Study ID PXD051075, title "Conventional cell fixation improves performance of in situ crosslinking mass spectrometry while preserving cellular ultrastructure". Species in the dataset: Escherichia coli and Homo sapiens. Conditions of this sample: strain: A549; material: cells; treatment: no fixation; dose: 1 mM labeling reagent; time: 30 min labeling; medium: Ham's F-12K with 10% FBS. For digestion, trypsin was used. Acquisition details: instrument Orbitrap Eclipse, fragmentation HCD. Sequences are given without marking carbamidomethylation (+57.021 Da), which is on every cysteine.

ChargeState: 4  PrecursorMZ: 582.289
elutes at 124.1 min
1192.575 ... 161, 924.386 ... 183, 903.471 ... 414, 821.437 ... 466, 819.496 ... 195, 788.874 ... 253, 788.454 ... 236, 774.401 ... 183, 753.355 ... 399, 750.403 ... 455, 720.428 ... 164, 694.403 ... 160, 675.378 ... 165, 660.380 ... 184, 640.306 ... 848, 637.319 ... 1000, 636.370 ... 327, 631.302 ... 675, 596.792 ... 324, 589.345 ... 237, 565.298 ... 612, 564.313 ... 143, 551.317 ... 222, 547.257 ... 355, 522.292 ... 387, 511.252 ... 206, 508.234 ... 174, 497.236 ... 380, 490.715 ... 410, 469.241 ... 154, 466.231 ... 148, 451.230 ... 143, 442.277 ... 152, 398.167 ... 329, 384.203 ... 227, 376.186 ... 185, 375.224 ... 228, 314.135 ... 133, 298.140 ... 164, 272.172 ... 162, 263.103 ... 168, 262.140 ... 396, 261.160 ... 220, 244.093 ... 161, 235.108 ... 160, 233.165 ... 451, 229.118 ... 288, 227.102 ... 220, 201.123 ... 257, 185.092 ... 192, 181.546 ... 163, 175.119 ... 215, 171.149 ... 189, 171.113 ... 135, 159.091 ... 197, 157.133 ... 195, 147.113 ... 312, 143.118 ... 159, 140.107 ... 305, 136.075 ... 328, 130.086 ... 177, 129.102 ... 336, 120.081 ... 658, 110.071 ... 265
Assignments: 147.113: y1 +K | 262.140: y2 +D | 375.224: y3 +L | 522.292: y4 +F | 637.319: y5 +D | 750.403: y6 +L | 821.437: y7 +A | 384.203: b3 +FVH | 490.715: b8++ | 547.257: b9++ +L | 1192.575: b10 +V | 596.792: b10++ | 640.306: b11++ +S | 753.355: b13++ +PE | 788.874: b14++ +A | 129.102: y1-H2O | 130.086: y1-NH3 | 631.302: b11-H2O++ | 185.092: internal SP | 201.123: internal LD-CO | 227.102: internal PE | 229.118: internal LD | 233.165: internal FL-CO | 235.108: internal DF-CO | 244.093: internal N[+0.9840]Q | 261.160: internal FL | 263.103: internal DF | 298.140: internal PEA | 314.135: internal SPE | 376.186: internal LDF | 110.071: imm. H | 120.081: imm. F
Putative peptide: FVHSEN[+0.9840]QHLVSPEALDFLDK
Reliability: highly likely, 85%
Alternative assignments: FVHSENQ[+0.9840]HLVSPEALDFLDK (less likely, 5%)
Too few site-determining ions to place the modification firmly.
PTMs: deamidation on N6
Theoretical neutral mass: 2325.1277 Da
Bond coverage: 12 of 19
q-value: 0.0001
Precursor neutral mass: 2325.127 Da